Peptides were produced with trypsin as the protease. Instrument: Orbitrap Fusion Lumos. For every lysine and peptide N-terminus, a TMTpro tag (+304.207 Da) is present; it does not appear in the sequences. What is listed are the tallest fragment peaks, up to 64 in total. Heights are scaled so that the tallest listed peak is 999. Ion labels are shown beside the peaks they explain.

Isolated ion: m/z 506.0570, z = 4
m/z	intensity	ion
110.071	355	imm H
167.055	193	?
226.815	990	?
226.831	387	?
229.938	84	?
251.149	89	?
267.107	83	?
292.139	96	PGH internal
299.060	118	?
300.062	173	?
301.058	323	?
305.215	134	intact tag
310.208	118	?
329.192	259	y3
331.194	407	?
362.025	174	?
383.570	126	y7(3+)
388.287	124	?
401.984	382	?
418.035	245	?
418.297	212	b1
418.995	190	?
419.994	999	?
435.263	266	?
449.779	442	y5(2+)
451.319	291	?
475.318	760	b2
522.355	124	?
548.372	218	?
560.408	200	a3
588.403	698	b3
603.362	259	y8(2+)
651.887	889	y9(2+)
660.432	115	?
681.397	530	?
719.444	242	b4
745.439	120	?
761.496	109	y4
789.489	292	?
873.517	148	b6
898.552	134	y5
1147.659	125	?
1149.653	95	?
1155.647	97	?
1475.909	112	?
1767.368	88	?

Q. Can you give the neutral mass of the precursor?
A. 2020.199 Da, obtained as 4 × (m/z − 1.00728).

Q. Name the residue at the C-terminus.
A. It is arginine (R).

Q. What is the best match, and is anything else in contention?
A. IGIMPGHIHKPGR (firm)

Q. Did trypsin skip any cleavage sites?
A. None.